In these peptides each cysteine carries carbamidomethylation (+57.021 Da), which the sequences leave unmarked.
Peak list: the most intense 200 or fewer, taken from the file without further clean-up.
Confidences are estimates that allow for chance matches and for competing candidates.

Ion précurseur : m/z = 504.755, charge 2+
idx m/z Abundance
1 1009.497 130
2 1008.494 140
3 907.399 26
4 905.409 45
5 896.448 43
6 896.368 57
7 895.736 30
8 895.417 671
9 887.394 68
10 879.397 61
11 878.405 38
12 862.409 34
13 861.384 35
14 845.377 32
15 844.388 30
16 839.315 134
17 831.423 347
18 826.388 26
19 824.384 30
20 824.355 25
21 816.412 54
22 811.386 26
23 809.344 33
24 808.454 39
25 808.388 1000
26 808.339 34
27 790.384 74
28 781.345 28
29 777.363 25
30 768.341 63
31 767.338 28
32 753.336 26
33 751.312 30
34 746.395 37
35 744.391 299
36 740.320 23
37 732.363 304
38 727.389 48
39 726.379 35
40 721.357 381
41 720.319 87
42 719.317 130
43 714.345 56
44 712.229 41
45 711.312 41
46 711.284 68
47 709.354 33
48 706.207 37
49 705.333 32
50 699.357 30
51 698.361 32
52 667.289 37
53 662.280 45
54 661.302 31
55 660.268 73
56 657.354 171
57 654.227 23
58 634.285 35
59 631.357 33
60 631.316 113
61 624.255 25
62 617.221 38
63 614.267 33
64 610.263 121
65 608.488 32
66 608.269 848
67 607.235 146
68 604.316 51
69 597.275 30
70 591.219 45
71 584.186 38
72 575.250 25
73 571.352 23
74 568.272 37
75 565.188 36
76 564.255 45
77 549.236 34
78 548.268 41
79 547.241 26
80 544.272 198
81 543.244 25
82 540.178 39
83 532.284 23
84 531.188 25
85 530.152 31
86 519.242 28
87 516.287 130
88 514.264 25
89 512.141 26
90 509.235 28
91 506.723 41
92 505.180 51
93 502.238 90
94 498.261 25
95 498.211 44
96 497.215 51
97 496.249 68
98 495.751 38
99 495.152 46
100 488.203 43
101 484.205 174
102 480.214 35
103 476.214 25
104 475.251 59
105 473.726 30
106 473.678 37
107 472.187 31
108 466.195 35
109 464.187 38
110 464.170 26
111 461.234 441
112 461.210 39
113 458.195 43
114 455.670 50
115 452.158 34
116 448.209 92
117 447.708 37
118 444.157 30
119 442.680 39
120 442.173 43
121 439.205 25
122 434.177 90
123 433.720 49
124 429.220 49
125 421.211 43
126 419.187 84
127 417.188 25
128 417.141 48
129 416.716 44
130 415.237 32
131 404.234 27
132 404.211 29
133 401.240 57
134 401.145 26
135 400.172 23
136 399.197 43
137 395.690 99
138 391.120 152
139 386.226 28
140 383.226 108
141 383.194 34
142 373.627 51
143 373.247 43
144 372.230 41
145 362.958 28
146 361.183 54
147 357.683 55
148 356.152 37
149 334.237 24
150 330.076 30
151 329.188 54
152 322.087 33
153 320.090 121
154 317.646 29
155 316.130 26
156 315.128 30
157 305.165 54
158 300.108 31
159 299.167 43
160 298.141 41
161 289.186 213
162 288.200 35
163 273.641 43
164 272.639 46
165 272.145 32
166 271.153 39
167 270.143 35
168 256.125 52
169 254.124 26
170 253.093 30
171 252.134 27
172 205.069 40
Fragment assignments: 289.186 y(3), 404.211 y(4), 461.234 y(5), 608.269 y(6), 721.357 y(7), 361.183 y(7)^2, 808.388 y(8), 895.417 y(9), 448.209 y(9)^2, 401.240 b(4), 548.268 b(5), 862.409 b(9), 544.272 y(6)-64, 657.354 y(7)-64, 744.391 y(8)-64, 790.384 y(8)-18, 395.690 y(8)-18^2, 831.423 y(9)-64, 878.405 y(9)-17, 439.205 y(9)-18^2, 270.143 b(3)-18, 383.226 b(4)-18, 844.388 b(9)-18, 495.751 precursor-18^2, 496.249 precursor-17^2, 1008.494 precursor, 315.128 int(GDAA), 320.090 int(M[Oxidation]GD), 1009.497 precursor M+1
Best match: LSSIM[Oxidation]GDAAK (prob. 99%)
Share of listed intensity explained: 47%
Bond coverage: 8 of 9
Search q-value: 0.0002
Taxon: Caulobacter vibrioides
Measured neutral mass: 1007.495 Da
Residues the ladder does not order: none
Likely also present: MM[Oxidation]TDNNIR, charge 2, m/z 505.72; its peaks: 516.287 y(4), 631.316 y(5), 732.363 y(6), 879.397 y(7)

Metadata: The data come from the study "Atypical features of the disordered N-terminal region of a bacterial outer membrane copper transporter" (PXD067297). Biological source: Caulobacter vibrioides NA1000. Conditions of this sample: strain: NA1000; medium: PYE. Proteolysis: trypsin. The data come from timsTOF Pro.